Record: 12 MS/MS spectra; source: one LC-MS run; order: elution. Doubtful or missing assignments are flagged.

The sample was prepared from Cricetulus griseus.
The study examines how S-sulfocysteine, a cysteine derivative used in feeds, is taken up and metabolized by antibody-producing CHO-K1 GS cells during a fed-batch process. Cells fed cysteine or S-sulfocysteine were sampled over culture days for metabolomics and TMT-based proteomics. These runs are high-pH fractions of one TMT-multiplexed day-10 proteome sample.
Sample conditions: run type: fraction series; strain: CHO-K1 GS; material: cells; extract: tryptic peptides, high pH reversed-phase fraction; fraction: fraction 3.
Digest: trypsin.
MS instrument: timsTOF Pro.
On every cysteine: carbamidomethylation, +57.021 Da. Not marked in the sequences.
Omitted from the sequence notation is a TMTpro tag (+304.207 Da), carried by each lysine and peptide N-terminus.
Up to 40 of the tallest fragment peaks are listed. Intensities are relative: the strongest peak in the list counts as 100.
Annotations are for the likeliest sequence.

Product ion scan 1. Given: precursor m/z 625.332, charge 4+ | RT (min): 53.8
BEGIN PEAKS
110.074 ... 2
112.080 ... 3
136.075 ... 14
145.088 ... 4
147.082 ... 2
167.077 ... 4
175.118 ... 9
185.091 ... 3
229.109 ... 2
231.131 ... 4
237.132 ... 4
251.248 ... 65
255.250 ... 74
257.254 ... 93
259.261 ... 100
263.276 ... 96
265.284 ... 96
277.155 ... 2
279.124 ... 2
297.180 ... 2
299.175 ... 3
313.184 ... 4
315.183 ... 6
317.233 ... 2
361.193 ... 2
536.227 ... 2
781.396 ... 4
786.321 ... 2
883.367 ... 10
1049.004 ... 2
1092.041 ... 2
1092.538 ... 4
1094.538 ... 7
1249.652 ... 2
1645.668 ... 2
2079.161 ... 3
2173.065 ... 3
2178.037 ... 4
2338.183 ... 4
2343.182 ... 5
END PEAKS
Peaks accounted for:
ion	m/z
y1 +R	175.118
y4 +CNS	536.227
y6 +SY	786.321
y7 +P	883.367
precursor^2+	1249.652
imm. Y	136.075
Plausible peptides:
1) DKSDEKPSYCNSR (0.90)

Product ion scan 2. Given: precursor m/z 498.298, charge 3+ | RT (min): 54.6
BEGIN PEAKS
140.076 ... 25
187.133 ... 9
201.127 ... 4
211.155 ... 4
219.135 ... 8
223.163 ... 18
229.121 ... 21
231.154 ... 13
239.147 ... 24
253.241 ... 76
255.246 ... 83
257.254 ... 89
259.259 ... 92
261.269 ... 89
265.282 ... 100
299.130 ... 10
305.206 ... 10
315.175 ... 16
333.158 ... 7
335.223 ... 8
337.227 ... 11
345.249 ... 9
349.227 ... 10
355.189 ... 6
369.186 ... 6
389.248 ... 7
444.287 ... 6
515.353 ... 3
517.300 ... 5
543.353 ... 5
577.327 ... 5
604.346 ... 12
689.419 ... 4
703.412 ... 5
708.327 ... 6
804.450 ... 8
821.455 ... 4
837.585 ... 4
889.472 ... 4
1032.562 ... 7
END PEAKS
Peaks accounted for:
ion	m/z
y3 +TLR	389.248
y4 +Q	517.300
y5 +S	604.346
y6 +V	703.412
y7 +T	804.450
y9 +VE	1032.562
b3 +RVE	689.419
b2-NH3	543.353
Plausible peptides:
1) RVETVSQTLR (0.90)

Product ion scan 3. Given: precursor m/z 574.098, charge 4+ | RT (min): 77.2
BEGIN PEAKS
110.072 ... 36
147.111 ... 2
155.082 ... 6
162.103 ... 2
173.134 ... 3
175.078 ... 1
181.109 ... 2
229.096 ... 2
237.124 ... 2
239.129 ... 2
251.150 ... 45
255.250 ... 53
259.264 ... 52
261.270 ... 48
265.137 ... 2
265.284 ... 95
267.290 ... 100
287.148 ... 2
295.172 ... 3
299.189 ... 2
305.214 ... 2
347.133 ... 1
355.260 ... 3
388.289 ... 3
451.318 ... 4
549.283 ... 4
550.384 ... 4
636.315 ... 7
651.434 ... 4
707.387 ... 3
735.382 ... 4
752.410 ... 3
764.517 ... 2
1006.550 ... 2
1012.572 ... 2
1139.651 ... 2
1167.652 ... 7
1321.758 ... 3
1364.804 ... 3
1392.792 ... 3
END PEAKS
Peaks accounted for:
ion	m/z
y1 +K	451.318
y2 +V	550.384
y3 +T	651.434
y4 +L	764.517
b2 +ED	549.283
b3 +S	636.315
b4 +V	735.382
b7 +KPG	1321.758
b8 +A	1392.792
a4	707.387
a8	1364.804
imm. H	110.072
cleaved tag	305.214
Plausible peptides:
1) EDSVKPGAHLTVK (0.90)

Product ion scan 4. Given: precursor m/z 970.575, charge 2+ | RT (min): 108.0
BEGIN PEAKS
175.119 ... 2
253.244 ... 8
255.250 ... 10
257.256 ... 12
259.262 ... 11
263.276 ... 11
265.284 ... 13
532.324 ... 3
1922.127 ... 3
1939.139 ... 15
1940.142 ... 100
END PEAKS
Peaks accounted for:
ion	m/z
y1 +R	175.119
y4 +PLF	532.324
precursor	1940.142
Plausible peptides:
1) TVENIKDPLFR (0.60)

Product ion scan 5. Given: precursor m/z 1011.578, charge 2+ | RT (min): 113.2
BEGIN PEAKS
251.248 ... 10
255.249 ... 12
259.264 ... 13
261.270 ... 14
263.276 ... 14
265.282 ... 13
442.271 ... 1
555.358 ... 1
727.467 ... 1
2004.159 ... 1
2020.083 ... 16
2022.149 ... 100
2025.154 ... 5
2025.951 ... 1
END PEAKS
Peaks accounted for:
ion	m/z
y3 +LYK	727.467
b1 +H	442.271
b2 +I	555.358
precursor	2022.149
Plausible peptides:
1) HITPDQLADLYK (0.90)

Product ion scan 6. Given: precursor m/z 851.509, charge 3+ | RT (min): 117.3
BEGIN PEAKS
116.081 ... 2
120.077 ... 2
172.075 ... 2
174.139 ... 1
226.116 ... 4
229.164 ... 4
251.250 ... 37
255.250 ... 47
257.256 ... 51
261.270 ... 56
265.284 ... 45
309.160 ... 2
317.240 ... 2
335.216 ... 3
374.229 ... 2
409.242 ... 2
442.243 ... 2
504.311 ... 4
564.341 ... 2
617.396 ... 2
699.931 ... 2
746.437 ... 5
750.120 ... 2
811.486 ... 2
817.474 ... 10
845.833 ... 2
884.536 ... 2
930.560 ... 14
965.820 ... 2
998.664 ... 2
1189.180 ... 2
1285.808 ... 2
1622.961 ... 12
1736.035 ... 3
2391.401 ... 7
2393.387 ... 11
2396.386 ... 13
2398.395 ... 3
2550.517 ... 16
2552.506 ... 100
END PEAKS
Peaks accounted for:
ion	m/z
y10	1622.961
b2 +QA	504.311
b3 +L	617.396
b4 +E	746.437
b5 +A	817.474
b6 +L	930.560
precursor-NH3^3+	845.833
Plausible peptides:
1) QALEALPQLASGADKK (0.90)

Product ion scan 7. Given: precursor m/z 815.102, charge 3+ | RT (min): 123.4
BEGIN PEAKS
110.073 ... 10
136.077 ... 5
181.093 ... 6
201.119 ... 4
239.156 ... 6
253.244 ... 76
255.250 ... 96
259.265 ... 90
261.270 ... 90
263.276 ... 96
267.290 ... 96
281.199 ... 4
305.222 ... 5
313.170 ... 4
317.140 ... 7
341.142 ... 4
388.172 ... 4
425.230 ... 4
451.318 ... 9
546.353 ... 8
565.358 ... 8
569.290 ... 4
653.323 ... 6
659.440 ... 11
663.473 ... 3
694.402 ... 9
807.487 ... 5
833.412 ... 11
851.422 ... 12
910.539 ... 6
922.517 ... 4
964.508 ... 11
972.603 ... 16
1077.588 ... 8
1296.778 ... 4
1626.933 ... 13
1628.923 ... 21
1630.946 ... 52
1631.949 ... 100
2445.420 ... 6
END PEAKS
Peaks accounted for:
ion	m/z
y1 +K	451.318
y2 +N	565.358
y3 +E	694.402
y4 +L	807.487
y5 +D	922.517
b3 +TCS	653.323
b5 +PT	851.422
b6 +L	964.508
b7 +L	1077.588
b5-H2O	833.412
Plausible peptides:
1) TCSPTLLSQASADLENK (0.90)

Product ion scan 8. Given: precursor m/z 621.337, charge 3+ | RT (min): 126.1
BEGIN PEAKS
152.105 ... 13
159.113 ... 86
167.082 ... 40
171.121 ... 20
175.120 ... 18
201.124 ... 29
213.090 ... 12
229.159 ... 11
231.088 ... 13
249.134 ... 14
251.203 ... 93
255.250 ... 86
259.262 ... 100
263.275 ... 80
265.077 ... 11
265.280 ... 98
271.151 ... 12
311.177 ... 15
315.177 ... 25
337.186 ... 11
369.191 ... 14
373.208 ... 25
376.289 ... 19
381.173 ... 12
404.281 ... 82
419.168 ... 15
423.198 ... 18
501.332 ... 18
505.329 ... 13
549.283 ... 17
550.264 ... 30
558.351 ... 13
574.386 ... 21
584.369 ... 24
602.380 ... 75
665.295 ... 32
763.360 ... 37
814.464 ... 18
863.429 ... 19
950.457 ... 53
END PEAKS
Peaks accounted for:
ion	m/z
y1 +R	175.120
y4 +LTC	549.283
b1 +V	404.281
b2 +P	501.332
b3 +T	602.380
b5 +PD	814.464
y3-NH3	419.168
b3-H2O	584.369
a1	376.289
a3	574.386
Plausible peptides:
1) VPTPDVSVVDLTCR (0.90)

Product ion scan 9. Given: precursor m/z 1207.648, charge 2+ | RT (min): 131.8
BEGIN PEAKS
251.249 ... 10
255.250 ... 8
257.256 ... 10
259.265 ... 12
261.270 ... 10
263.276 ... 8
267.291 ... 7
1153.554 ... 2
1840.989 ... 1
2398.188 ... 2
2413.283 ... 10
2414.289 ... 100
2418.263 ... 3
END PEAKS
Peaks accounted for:
ion	m/z
precursor	2414.289
Plausible peptides:
1) DISNCWAPTVETAITK (0.60)

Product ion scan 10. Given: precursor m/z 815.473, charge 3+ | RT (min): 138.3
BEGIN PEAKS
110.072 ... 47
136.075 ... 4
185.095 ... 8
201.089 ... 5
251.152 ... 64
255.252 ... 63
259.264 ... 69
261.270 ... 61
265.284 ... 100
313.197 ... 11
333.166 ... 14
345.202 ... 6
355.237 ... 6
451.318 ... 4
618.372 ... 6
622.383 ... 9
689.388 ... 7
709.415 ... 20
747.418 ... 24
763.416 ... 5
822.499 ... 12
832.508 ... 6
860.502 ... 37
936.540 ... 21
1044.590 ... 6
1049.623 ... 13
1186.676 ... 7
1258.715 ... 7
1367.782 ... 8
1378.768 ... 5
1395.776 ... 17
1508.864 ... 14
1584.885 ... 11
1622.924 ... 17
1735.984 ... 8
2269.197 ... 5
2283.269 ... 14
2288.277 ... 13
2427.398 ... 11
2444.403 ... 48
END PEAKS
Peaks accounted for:
ion	m/z
y1 +K	451.318
y3 +GN	622.383
y4 +S	709.415
y5 +L	822.499
y6 +N	936.540
y7 +L	1049.623
y8 +H	1186.676
y12	1584.885
b3 +LAE	618.372
b4 +E	747.418
b5 +L	860.502
b7 +PS	1044.590
b9 +LT	1258.715
b10 +H	1395.776
b11 +L	1508.864
b13 +NL	1735.984
b10-H2O^2+	689.388
a5	832.508
a10	1367.782
precursor	2444.403
imm. H	110.072
Plausible peptides:
1) LAEELPSLTHLNLSGNK (0.99)

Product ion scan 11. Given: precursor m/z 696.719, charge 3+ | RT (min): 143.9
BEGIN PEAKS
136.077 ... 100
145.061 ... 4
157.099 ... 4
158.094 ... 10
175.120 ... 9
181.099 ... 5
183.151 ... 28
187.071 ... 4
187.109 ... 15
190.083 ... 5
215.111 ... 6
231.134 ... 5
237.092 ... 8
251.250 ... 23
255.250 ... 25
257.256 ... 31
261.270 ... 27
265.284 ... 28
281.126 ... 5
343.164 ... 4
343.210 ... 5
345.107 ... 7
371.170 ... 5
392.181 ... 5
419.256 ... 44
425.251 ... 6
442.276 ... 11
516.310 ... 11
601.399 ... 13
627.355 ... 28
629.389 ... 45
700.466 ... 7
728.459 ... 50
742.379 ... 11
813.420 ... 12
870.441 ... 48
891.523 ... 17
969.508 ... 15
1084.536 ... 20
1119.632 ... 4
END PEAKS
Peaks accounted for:
ion	m/z
y1 +R	175.120
y4 +PLG	442.276
y6 +GQ	627.355
y7 +D	742.379
y8 +A	813.420
y9 +G	870.441
y10 +V	969.508
y11 +D	1084.536
b1 +N	419.256
b2 +P	516.310
b3 +L	629.389
b4 +V	728.459
b5 +Y	891.523
b7 +LD	1119.632
y1-NH3	158.094
y2-NH3	215.111
y4-NH3	425.251
a3	601.399
a4	700.466
int AD	187.071
int YLD	392.181
imm. Y	136.077
Plausible peptides:
1) NPLVYLDVGADGQPLGR (0.99)

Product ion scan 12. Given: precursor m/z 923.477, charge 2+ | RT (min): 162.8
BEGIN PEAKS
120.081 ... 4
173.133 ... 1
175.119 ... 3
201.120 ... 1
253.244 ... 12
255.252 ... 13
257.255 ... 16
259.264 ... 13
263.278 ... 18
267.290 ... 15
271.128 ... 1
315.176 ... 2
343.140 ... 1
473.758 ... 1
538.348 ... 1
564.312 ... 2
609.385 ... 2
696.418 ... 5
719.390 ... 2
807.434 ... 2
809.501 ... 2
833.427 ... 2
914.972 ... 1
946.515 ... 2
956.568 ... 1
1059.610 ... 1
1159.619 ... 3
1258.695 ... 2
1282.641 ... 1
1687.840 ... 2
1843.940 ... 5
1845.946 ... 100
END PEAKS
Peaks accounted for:
ion	m/z
y1 +R	175.119
y4 +IFE	564.312
b5	807.434
b9	1282.641
precursor-NH3^2+	914.972
precursor	1845.946
imm. F	120.081
Plausible peptides:
1) GIMNSFVNDIFER (0.90)